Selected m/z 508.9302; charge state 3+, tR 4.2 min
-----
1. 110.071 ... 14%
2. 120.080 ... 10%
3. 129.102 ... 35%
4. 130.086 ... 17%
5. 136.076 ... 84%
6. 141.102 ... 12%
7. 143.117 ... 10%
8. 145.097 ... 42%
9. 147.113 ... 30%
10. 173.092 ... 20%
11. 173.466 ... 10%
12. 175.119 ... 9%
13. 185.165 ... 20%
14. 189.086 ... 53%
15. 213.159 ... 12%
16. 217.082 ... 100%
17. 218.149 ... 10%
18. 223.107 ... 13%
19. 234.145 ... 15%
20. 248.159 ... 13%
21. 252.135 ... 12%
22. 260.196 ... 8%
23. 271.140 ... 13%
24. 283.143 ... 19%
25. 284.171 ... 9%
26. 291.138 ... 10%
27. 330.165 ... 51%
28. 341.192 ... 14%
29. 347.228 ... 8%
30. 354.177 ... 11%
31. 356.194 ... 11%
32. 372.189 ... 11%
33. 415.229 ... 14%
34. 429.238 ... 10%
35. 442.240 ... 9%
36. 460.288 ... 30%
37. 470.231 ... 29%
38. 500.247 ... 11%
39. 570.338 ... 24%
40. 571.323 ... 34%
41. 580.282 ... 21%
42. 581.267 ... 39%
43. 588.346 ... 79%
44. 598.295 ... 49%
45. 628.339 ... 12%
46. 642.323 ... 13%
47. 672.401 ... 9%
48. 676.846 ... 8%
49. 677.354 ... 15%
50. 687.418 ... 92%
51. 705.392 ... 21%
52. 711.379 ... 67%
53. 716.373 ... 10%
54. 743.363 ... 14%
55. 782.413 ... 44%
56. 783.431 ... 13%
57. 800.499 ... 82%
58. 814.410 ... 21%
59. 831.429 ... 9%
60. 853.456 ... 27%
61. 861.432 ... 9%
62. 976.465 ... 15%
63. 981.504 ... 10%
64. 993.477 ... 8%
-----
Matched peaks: 110.071: imm. H, 129.102: y1-H2O, 130.086: y1-NH3, 145.097: a2, 147.113: y1, 173.092: b2, 271.140: int. QAA, 284.171: y2, 291.138: y5-NH3++, 341.192: y3, 356.194: y6++, 372.189: b6++, 415.229: b3, 470.231: y4, 500.247: int. K[GG]EQ, 580.282: y5-H2O, 581.267: y5-NH3, 598.295: y5, 676.846: y11++, 711.379: y6, 743.363: b6, 782.413: y7, 814.410: b7, 853.456: y8, 981.504: y9
Putative peptide: TAK[GG]EQAALQEGHK, 0.99
Elemental formula: C63H105N21O23
Theoretical neutral mass: 1523.7692 Da
Precursor mass error: -0.3 ppm
Cleavages seen: 11 of 12
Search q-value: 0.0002
Species: Mus musculus
Precursor neutral mass: 1523.769 Da
Order taken from the database: T1-A2

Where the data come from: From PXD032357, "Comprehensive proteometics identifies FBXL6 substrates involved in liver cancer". The sample originates from Mus musculus. Experimental condition: material: liver tissue; health: hepatocellular carcinoma. The digesting enzyme was trypsin. Acquisition details: instrument Orbitrap Fusion, fragmentation HCD.